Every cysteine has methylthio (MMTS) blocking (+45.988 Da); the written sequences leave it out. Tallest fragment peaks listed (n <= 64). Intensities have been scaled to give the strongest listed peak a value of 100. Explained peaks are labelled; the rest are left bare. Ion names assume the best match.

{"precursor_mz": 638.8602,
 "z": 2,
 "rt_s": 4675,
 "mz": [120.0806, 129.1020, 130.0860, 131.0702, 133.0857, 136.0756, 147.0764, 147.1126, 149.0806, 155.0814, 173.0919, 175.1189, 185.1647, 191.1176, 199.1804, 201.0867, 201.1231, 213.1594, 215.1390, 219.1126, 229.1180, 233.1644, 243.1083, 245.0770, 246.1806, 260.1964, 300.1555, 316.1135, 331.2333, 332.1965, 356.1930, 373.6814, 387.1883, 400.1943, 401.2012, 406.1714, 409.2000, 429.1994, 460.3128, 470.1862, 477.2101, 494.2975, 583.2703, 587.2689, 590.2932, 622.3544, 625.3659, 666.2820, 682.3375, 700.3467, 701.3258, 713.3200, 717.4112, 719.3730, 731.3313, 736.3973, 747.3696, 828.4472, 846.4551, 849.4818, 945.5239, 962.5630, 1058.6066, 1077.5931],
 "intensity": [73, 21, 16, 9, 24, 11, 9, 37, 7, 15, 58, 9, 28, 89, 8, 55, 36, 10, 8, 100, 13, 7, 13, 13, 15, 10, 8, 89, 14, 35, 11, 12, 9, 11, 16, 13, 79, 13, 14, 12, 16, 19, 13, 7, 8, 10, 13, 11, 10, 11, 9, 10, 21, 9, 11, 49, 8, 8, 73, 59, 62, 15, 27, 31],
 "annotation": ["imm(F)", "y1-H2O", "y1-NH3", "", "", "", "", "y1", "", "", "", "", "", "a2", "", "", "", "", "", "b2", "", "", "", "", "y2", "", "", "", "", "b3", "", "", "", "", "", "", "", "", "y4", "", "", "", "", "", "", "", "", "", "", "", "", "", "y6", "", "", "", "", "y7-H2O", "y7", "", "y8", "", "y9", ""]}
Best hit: AFLVEEQTIVK (0.99)
Modifications: none
Theoretical neutral mass: 1275.7075 Da
Mass error: -1.3 ppm
Intensity explained: 38%
Bonds covered: 7 of 10
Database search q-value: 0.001
Neutral mass: 1275.706 Da
Order not fixed by the main ion series: A1-F2, E6-Q7, T8-I9

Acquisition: The sample was prepared from Marchantia polymorpha. Digestion of the proteins employed trypsin. Measured on Orbitrap Exploris 480 (HCD).